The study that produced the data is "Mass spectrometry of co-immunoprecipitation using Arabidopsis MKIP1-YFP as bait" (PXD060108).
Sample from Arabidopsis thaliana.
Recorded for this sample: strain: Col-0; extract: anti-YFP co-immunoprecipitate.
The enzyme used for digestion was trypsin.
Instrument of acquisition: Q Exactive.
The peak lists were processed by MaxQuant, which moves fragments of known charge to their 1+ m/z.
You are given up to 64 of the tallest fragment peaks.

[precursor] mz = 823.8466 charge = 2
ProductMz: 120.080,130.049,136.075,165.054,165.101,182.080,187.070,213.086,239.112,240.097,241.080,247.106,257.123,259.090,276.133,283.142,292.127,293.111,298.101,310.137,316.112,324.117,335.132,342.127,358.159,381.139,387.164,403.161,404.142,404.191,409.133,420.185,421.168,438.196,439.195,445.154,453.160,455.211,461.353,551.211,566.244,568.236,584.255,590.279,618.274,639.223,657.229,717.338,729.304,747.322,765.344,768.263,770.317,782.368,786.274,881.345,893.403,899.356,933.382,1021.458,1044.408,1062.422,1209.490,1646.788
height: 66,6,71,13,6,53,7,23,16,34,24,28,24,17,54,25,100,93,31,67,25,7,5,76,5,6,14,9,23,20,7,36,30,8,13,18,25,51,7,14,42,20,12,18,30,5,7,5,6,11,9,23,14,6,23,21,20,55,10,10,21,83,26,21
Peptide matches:
1) EGEEPDELYFQQY | 0.99
Mods: none
Order taken from the database: E1-G2, P5-D6
Fragment matches: 292.127 y2-H2O+; 293.111 y2-NH3+; 1062.422 b9+; 342.127 internal-EPD; 136.075 Imm-Y; 310.137 y2+; 120.080 Imm-F; 899.356 b8+; 276.133 internal-FQ; 182.080 y1+; 455.211 internal-PDEL; 420.185 y3-H2O+; 298.101 b3-H2O+; 618.274 internal-PDELY; 421.168 y3-NH3+; 1209.490 b10+; 316.112 b3+; 241.080 internal-EE-H2O; 257.123 internal-QQ; 786.274 b7+; 768.263 b7-H2O+; 213.086 internal-PD; 1044.408 b9-H2O+; 881.345 b8-H2O+; 568.236 y4-NH3+; 404.191 internal-FQQ; 445.154 b4+; 259.090 internal-EE; 439.195 internal-YFQ; 765.344 internal-PDELYF; 438.196 y3+; 657.229 b6+; 324.117 internal-EPD-H2O; 187.070 b2+; 358.159 internal-DEL; 639.223 b6-H2O+